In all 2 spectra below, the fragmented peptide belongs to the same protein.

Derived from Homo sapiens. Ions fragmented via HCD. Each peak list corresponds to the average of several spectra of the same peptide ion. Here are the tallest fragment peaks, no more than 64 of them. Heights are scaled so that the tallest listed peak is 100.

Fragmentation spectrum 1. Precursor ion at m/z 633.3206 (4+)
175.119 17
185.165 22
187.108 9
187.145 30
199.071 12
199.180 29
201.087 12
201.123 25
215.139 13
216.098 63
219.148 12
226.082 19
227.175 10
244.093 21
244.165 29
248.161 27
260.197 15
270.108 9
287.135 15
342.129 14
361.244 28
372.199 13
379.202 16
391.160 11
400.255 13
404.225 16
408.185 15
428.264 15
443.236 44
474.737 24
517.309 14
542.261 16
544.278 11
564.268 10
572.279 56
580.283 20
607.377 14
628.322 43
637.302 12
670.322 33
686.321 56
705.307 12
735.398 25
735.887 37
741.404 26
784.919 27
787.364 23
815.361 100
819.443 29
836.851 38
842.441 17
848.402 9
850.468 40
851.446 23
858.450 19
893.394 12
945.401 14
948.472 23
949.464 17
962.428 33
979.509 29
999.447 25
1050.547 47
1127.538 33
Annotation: 248.16 y2 +TK, 379.20 y3 +M, 542.26 y4 +Y, 670.32 y6 +GA, 999.45 y9 +DVD, 1127.54 y10 +K, 564.27 y10 2+, 628.32 y11 2+ +K, 784.92 y14 2+ +VTI, 858.45 y15 2+ +F, 372.20 b3 +RTN, 443.24 b4 +A, 572.28 b5 +E, 686.32 b6 +N, 815.36 b7 +E, 408.19 b7 2+, 962.43 b8 +F, 945.40 b8-NH3, 544.28 a5, 787.36 a7, 244.09 internal DGA, 287.14 internal TNA, 391.16 internal NEF
ID: RTNAENEFVTIKKDVDGAYMTK, probability 99%

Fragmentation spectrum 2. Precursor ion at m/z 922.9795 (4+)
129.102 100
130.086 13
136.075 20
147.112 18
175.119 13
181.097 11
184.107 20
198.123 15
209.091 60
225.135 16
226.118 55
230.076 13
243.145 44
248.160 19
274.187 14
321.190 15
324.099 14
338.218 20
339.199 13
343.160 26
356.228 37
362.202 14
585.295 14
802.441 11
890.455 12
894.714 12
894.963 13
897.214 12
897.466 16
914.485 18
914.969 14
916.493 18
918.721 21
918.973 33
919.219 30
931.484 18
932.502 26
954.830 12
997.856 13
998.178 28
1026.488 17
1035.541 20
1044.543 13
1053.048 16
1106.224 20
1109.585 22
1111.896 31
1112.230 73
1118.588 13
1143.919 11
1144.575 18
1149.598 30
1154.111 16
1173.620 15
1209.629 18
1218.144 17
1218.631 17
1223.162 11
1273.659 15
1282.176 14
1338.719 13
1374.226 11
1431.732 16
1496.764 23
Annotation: 147.11 y1 +K, 248.16 y2 +T, 362.20 y3 +N, 1026.49 y8, 932.50 y15 2+, 1118.59 y18 2+ +KED, 1154.11 y19 2+ +A, 1218.14 y20 2+ +Q, 1282.18 y21 2+ +Q, 1338.72 y22 2+ +L, 1374.23 y23 2+ +A, 916.49 y23 3+, 1431.73 y24 2+ +D, 954.83 y24 3+, 997.86 y25 3+ +E, 1035.54 y26 3+ +L, 1111.90 y28 3+ +ND, 1149.60 y29 3+ +L, 243.15 b2 +NK, 356.23 b3 +L, 585.30 b5 +ND, 129.10 y1-H2O, 130.09 y1-NH3, 1209.63 y20-NH3 2+, 1273.66 y21-NH3 2+, 225.14 b2-H2O, 226.12 b2-NH3, 338.22 b3-H2O, 339.20 b3-NH3, 918.72 precursor-NH3 4+, 230.08 internal ND, 343.16 internal LND, 136.08 imm(Y), 918.97 precursor-NH3 4+ iso1, 919.22 precursor-NH3 4+ iso2, 998.18 y25 3+ iso1, 1112.23 y28 3+ iso1, 1218.63 y20 2+ iso1
ID: NKLNDLEDALQQAKEDLARLLRDYQELMNTK, probability 99%

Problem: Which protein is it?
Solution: Keratin, type II cytoskeletal 1 (KRT1, P04264).

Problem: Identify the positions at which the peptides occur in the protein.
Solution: RTNAENEFVTIKKDVDGAYMTK (277-298), NKLNDLEDALQQAKEDLARLLRDYQELMNTK (442-472).

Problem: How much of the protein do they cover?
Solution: 53/644 residues (8%).